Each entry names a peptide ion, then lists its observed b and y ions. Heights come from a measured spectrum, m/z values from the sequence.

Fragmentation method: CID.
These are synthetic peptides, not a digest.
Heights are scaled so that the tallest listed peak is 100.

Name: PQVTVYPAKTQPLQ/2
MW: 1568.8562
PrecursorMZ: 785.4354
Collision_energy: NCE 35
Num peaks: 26
226.119 6 b2
325.187 21 b3
357.213 16 y3
426.235 13 b4
485.272 3 y4
523.287 1 y9(2+)
525.303 20 b5
572.822 1 y10(2+)
586.320 3 y5
607.332 4 b11(2+)
623.346 4 y11(2+)
672.880 3 y12(2+)
688.366 50 b6
712.401 20 b13(2+)
714.414 6 y6
736.909 9 y13(2+)
856.456 6 b8
882.504 100 y8
984.551 6 b9
1045.568 97 y9
1085.599 3 b10
1144.636 16 y10
1213.658 46 b11
1245.684 20 y11
1344.752 11 y12
1423.794 4 b13

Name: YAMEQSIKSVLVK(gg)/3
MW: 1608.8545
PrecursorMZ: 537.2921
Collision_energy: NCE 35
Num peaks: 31
235.108 28 b2
237.158 1 y3(2+)
261.156 68 y1
330.208 1 y5(2+)
360.224 32 y2
366.148 4 b3
394.255 3 y6(2+)
450.797 6 y7(2+)
473.308 31 y3
476.234 3 b8(2+)
494.313 7 y8(2+)
495.191 4 b4
519.750 11 b9(2+)
558.343 7 y9(2+)
569.284 13 b10(2+)
572.377 2 y4
623.249 20 b5
625.826 20 b11(2+)
659.409 10 y5
675.360 14 b12(2+)
688.384 100 y11(2+)
710.281 3 b6
723.903 18 y12(2+)
787.504 4 y6
823.365 7 b7
951.460 2 b8
987.620 1 y8
1038.492 2 b9
1115.678 11 y9
1137.561 3 b10
1250.645 3 b11

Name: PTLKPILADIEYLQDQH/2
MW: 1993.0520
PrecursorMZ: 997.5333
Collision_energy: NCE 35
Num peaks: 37
312.192 5 b3
399.162 6 y3
440.287 18 b4
523.251 3 y8(2+)
527.221 7 y4
537.340 2 b5
596.353 2 b11(2+)
640.305 14 y5
650.424 8 b6
729.367 1 y12(2+)
734.427 2 b13(2+)
763.508 15 b7
777.894 6 y13(2+)
798.456 2 b14(2+)
803.368 26 y6
834.545 17 b8
841.941 21 y14(2+)
855.969 5 b15(2+)
898.483 12 y15(2+)
919.999 11 b16(2+)
932.411 27 y7
949.007 6 y16(2+)
949.572 29 b9
1045.495 40 y8
1062.656 12 b10
1160.522 21 y9
1191.698 21 b11
1231.559 27 y10
1344.643 16 y11
1354.762 12 b12
1457.727 4 y12
1467.846 13 b13
1554.780 100 y13
1595.904 9 b14
1682.875 2 y14
1710.931 16 b15
1838.990 7 b16

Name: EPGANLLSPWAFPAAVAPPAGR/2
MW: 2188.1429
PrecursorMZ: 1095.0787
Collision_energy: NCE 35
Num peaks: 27
400.230 2 y4
497.283 44 y5
568.320 28 y6
582.288 2 b6
667.389 10 y7
695.372 8 b7
704.380 1 y14(2+)
738.426 6 y8
747.896 8 y15(2+)
782.404 11 b8
809.463 2 y9
906.516 62 y10
1030.557 4 y21(2+)
1053.584 31 y11
1065.536 2 b10
1124.621 12 y12
1136.573 7 b11
1283.642 13 b12
1310.700 4 y13
1407.753 100 y14
1451.732 2 b14
1494.785 57 y15
1522.769 2 b15
1607.869 12 y16
1621.837 8 b16
1692.874 14 b17
1720.953 2 y17

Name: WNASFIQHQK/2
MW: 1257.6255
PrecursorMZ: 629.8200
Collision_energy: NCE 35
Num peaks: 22
275.171 10 y2
301.130 35 b2
372.167 15 b3
400.724 4 y6(2+)
412.230 42 y3
444.240 4 y7(2+)
459.199 10 b4
479.759 33 y8(2+)
492.738 4 b8(2+)
536.780 42 y9(2+)
540.289 35 y4
556.767 8 b9(2+)
606.267 29 b5
653.373 75 y5
719.351 12 b6
800.441 48 y6
847.410 13 b7
887.473 73 y7
958.510 100 y8
984.469 38 b8
1072.553 12 y9
1112.527 25 b9

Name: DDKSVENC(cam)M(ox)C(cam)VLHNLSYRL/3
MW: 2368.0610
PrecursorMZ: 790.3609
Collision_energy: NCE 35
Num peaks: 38
288.203 3 y2
326.195 1 y5(2+)
359.156 4 b3
446.188 7 b4
451.266 12 y3
508.288 4 y8(2+)
538.298 19 y4
545.257 8 b5
548.208 3 b9(2+)
628.223 25 b10(2+)
637.837 5 y10(2+)
651.382 13 y5
674.299 11 b6
677.757 9 b11(2+)
711.355 17 y11(2+)
734.299 17 b12(2+)
765.425 35 y6
802.829 3 b13(2+)
848.392 36 y13(2+)
859.850 5 b14(2+)
902.484 31 y7
912.913 55 y14(2+)
916.392 5 b15(2+)
948.373 3 b8
959.908 1 b16(2+)
962.447 43 y15(2+)
1005.963 100 y16(2+)
1015.568 17 y8
1041.440 3 b17(2+)
1070.011 1 y17(2+)
1095.408 7 b9
1114.637 3 y9
1119.490 1 b18(2+)
1127.524 1 y18(2+)
1255.439 1 b10
1274.667 3 y10
1354.507 1 b11
1467.591 3 b12

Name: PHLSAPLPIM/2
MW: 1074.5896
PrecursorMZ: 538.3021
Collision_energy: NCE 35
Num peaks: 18
235.119 2 b2
263.142 2 y2
348.203 2 b3
358.708 2 b7(2+)
360.195 62 y3
407.235 75 b8(2+)
435.235 3 b4
463.777 39 b9(2+)
473.279 4 y4
489.776 4 y9(2+)
506.272 25 b5
570.332 16 y5
603.325 3 b6
641.369 3 y6
716.409 100 b7
728.401 3 y7
813.462 2 b8
926.546 21 b9

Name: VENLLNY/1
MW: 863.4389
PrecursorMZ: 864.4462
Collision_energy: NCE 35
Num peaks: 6
296.124 25 y2
409.208 7 y3
456.245 4 b4
522.292 4 y4
569.329 32 b5
683.372 100 b6

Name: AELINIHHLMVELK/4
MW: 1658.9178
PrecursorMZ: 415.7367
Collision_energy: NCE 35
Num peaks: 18
201.087 12 b2
260.197 7 y2
314.171 1 b3
366.720 2 y6(2+)
449.592 13 y11(3+)
464.754 2 b8(2+)
467.583 4 b12(3+)
487.287 100 y12(3+)
488.308 46 y4
503.779 6 y8(2+)
521.296 3 b9(2+)
530.301 5 y13(3+)
560.321 1 y9(2+)
586.816 2 b10(2+)
617.342 15 y10(2+)
636.350 1 b11(2+)
673.884 3 y11(2+)
700.871 1 b12(2+)

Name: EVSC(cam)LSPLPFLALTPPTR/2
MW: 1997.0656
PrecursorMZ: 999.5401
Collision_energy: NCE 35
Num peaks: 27
373.219 1 y3
470.272 100 y4
476.181 1 b4
571.320 32 y5
589.265 7 b5
613.369 1 y11(2+)
676.297 14 b6
684.404 14 y6
705.411 2 y13(2+)
755.441 19 y7
761.953 2 y14(2+)
773.350 1 b7
841.969 5 y15(2+)
868.525 20 y8
885.485 14 y16(2+)
886.434 20 b8
1015.594 2 y9
1112.646 56 y10
1130.555 4 b10
1225.730 4 y11
1243.639 8 b11
1314.676 5 b12
1322.783 85 y12
1409.815 45 y13
1427.760 11 b13
1522.899 4 y14
1528.808 37 b14

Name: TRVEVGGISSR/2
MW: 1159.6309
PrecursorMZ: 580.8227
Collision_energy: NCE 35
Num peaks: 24
175.119 9 y1
258.156 19 b2
262.151 4 y2
349.183 9 y3
350.193 1 b7(2+)
357.224 6 b3
406.735 1 b8(2+)
450.251 4 b9(2+)
452.248 4 y9(2+)
462.267 4 y4
486.267 63 b4
493.767 1 b10(2+)
519.289 16 y5
530.299 14 y10(2+)
576.310 33 y6
585.336 4 b5
642.357 10 b6
675.378 94 y7
699.378 19 b7
804.421 53 y8
812.462 44 b8
899.495 23 b9
903.489 100 y9
986.527 20 b10